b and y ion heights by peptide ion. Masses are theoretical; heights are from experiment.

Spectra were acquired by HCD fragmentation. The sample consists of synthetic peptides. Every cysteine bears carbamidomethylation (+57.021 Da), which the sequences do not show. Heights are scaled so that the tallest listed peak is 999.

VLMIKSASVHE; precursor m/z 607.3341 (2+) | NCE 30
213.160;999 [b2] | 285.119;719 [y2] | 344.200;689 [b3] | 379.196;160 [y7^2] | 384.188;50 [y3] |
435.738;170 [y8^2] | 457.284;110 [b4] | 471.220;90 [y4] | 501.258;809 [y9^2] | 533.807;370 [b10^2] |
542.257;110 [y5] | 557.800;569 [y10^2] | 629.289;629 [y6] | 672.411;80 [b6] | 757.384;749 [y7] |
830.480;80 [b8] | 870.468;480 [y8] | 929.549;200 [b9] | 1001.508;529 [y9] | 1114.593;50 [y10]

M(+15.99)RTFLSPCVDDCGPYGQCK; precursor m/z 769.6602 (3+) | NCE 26
147.113;70 [y1] | 304.144;20 [b2] | 307.143;230 [y2] | 376.673;100 [y6^2] | 376.692;30 [b6^2] |
405.191;70 [b3] | 425.218;50 [b7^2] | 435.202;30 [y3] | 485.199;70 [y8^2] | 492.223;360 [y4] |
505.233;110 [b8^2] | 542.713;40 [y9^2] | 552.260;50 [b4] | 554.768;50 [b9^2] | 600.226;40 [y10^2] |
612.281;20 [b10^2] | 649.761;50 [y11^2] | 655.287;60 [y5] | 665.344;430 [b5] | 669.794;40 [b11^2] |
749.810;50 [b12^2] | 752.376;999 [b6] | 778.302;599 [y13^2] | 809.361;529 [y7] | 821.818;100 [y14^2] |
826.847;30 [b14^2] | 908.379;20 [b15^2] | 969.392;250 [y8] | 1000.919;20 [b17^2] | 1009.459;190 [b8] |
1084.419;220 [y9] | 1108.528;100 [b9] | 1199.446;569 [y10] | 1223.555;50 [b10] | 1298.514;190 [y11] |
1338.582;70 [b11] | 1458.545;60 [y12] | 1498.612;30 [b12] | 1555.634;90 [b13]

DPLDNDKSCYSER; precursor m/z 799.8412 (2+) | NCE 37
175.119;789 [y1] | 213.087;529 [b2] | 304.162;70 [y2] | 326.171;440 [b3] | 391.194;150 [y3] |
441.198;170 [b4] | 554.257;210 [y4] | 555.241;160 [b5] | 579.746;100 [y9^2] | 637.259;160 [y10^2] |
693.801;90 [y11^2] | 714.288;380 [y5] | 742.328;519 [y12^2] | 801.320;999 [y6] | 929.415;749 [y7] |
1044.442;280 [y8] | 1158.484;500 [y9] | 1273.511;739 [y10] | 1386.595;200 [y11]